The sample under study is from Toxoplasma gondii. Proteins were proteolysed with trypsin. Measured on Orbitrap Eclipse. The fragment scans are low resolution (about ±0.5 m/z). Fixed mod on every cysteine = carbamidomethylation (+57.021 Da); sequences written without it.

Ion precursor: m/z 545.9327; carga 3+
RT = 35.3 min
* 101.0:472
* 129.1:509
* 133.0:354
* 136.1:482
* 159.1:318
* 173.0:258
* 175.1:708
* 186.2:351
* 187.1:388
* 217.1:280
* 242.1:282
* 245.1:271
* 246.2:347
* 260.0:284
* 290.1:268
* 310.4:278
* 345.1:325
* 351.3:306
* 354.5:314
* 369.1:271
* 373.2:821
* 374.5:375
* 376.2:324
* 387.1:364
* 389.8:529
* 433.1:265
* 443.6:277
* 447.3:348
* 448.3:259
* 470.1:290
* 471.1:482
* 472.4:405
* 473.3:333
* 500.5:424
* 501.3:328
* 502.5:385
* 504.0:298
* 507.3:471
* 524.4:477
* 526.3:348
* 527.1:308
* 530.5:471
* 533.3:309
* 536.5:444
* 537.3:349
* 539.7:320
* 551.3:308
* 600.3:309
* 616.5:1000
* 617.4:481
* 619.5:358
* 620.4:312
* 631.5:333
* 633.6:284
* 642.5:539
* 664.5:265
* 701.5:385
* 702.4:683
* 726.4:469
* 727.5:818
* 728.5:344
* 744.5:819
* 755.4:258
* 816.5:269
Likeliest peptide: DEKVM(+15.99)CLQNEVVR (prob. 0.99)
Error: +0.4 ppm; Bonds covered: 7 of 12; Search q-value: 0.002; Measured neutral mass: 1634.776 Da; Residues the ladder does not order: D1-E2, K3-V4, C6-L7, E10-V12
Ions assigned: [(175.1, "y1+"), (502.5, "y4+"), (616.5, "y5+"), (744.5, "y6+"), (245.1, "b2+"), (472.4, "b4+"), (310.4, "b5++"), (217.1, "a2+"), (373.2, "y3+ or b3+"), (617.4, "y5+ iso1")]